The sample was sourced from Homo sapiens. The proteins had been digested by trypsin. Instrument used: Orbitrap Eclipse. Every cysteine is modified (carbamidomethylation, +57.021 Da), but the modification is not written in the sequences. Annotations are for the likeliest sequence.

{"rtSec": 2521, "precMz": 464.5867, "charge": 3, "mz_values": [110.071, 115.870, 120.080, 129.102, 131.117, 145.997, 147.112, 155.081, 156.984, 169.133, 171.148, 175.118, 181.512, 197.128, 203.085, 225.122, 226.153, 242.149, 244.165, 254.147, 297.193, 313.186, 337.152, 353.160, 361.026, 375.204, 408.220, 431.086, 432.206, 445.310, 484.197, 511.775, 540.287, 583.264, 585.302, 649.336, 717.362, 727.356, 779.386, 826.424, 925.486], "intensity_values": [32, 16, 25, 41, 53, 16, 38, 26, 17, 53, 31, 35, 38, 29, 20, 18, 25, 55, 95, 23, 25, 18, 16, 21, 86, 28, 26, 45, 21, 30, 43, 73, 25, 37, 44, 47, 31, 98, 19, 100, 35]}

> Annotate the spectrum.
110.071 [Imm-H] | 129.102 [y1-H2O] | 147.112 [y1] | 225.122 [b2-NH3] | 226.153 [y2-H2O] | 242.149 [b2] | 244.165 [y2] | 254.147 [internal GPV] | 313.186 [b3] | 375.204 [y3] | 484.197 [internal NTHM] | 511.775 [y9 2+] | 540.287 [y10 2+] | 727.356 [y6] | 826.424 [y7] | 925.486 [y8]

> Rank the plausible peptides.
LQAGPVVNTHMPK
ID confidence: 0.99
Other possibilities: none

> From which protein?
Splicing factor 3B subunit 4 (SF3B4, Q15427), residues 34 to 46.

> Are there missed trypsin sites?
No missed cleavages.

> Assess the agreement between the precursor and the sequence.
The error is -0.6 ppm relative to the theoretical m/z of 464.5870.